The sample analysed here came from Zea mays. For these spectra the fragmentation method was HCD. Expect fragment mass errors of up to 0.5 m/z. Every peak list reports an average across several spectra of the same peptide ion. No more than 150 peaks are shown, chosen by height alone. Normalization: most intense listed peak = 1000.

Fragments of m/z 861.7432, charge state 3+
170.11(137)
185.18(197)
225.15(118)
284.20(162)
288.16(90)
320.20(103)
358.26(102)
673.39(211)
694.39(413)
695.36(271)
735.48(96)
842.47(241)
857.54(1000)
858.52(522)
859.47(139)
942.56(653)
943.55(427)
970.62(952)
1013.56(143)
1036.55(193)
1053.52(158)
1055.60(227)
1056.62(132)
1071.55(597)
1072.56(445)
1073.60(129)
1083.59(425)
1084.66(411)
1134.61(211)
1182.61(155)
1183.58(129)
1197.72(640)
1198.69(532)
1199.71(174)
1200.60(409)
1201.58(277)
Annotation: 694.39 is y6+; 942.56 is y8+; 1071.55 is y9+; 1200.60 is y10+; 185.18 is b2+; 857.54 is b8+; 970.62 is b9+; 1083.59 is b10+; 1197.72 is b11+; 1053.52 is y9-H2O+; 1182.61 is y10-H2O+; 1134.61 is y19-H2O++; 1055.60 is a10+; 858.52 is b8+ M+1; 943.55 is y8+ M+1; 1072.56 is y9+ M+1; 1198.69 is b11+ M+1; 1201.58 is y10+ M+1
Potential peptides:
1) IAISHGYDIINWEETFNNFGDK, fairly high
Molecular formula: C118H167N29O37; Calculated mass: 2582.2078 Da; Bond coverage: 9 of 21; Residues whose order the peaks leave open: I1-A2, I3-D8, T15-F16, N17-K22